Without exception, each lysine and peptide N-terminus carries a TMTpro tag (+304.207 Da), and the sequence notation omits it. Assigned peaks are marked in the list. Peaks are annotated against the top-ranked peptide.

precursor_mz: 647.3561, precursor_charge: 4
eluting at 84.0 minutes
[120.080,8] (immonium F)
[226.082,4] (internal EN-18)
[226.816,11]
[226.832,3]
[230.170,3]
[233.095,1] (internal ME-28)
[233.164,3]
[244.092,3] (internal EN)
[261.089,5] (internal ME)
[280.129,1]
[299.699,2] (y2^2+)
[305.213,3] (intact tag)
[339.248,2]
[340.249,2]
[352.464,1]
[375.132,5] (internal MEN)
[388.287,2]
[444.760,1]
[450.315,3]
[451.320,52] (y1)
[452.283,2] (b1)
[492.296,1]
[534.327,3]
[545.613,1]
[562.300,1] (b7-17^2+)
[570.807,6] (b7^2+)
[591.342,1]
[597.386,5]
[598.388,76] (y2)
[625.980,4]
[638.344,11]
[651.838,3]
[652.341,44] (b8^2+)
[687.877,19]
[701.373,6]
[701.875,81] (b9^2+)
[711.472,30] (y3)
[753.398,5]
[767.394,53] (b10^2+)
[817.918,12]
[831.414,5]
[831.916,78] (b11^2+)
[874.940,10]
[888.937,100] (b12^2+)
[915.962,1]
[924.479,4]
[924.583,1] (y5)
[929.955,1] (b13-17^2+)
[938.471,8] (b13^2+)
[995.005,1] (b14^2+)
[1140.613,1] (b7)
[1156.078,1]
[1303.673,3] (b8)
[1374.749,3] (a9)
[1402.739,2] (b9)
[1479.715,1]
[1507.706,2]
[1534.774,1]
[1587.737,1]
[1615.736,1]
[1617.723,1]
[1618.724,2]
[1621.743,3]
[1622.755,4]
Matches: {"FQRPYGSYVMENVLFK": "99%"}
Precursor mass error: -0.3 ppm
Share of listed intensity explained: 80%
Cleavages seen: 10 of 15
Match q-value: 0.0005
Order not shown by the fragments: Q2-S7

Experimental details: The protease here was trypsin. The instrument used was Orbitrap Fusion Lumos.